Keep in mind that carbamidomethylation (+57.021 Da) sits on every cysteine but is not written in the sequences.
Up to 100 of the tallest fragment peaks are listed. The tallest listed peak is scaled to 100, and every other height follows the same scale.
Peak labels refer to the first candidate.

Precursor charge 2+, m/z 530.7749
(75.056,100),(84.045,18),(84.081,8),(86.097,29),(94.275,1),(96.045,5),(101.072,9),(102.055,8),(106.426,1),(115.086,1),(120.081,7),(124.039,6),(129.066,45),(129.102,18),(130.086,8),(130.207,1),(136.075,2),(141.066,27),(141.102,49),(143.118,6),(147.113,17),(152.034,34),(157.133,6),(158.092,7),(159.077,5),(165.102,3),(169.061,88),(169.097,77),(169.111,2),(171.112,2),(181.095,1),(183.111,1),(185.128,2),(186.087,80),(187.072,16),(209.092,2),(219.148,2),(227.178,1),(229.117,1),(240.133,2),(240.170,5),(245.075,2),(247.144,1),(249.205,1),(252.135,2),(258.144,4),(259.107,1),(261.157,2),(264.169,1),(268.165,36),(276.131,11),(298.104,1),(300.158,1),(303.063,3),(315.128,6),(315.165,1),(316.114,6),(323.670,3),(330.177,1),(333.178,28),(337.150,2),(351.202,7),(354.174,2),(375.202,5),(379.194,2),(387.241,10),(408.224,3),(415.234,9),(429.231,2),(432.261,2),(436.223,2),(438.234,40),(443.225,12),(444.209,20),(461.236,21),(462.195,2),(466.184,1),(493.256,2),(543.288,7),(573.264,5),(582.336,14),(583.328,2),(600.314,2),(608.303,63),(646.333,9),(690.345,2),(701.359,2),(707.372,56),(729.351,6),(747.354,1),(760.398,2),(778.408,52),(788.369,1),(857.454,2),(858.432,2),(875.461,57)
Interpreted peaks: y1 at 147.113 | y3 at 333.178 | y4 at 461.236 | y5 at 608.303 | y6 at 707.372 | y7 at 778.408 | y8 at 875.461 | y8++ at 438.234 | b2 at 186.087 | b4 at 354.174 | b6 at 600.314 | y1-H2O at 129.102 | y1-NH3 at 130.086 | y2-H2O at 258.144 | y3-H2O at 315.165 | y4-H2O at 443.225 | y4-NH3 at 444.209 | y6-NH3 at 690.345 | y7-H2O at 760.398 | y8-H2O at 857.454 | y8-NH3 at 858.432 | y8-H2O++ at 429.231 | y9-H2O++ at 493.256 | b2-NH3 at 169.061 | b4-NH3 at 337.150 | b5-NH3 at 436.223 | a2 at 158.092 | PA-CO internal at 141.102 | AV-CO internal at 143.118 | GE-CO internal at 159.077 | PA internal at 169.097 | AV internal at 171.112 | GE internal at 187.072 | VF-CO internal at 219.148 | VF internal at 247.144 | PAV internal at 268.165 | FQ internal at 276.131 | QGE internal at 315.128 | VFQ internal at 375.202 | PAVF internal at 415.234 | FQGE internal at 462.195 | PAVFQ internal at 543.288 | immonium E-H2O at 84.045 | immonium K-NH3 at 84.081 | immonium Q at 101.072 | immonium E at 102.055 | immonium F at 120.081
Call: GQPAVFQGEK - very strong, 99%
Theoretical neutral mass: 1059.5349 Da | Error: +0.3 ppm | Explained intensity: 70% | Backbone bonds with an ion: 7 of 9 | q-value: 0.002 | Neutral mass: 1059.535 Da

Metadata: Experimental condition: organism: human gut metagenome; material: feces. Digestion of the proteins employed trypsin. Note that the instrument was Q Exactive HF.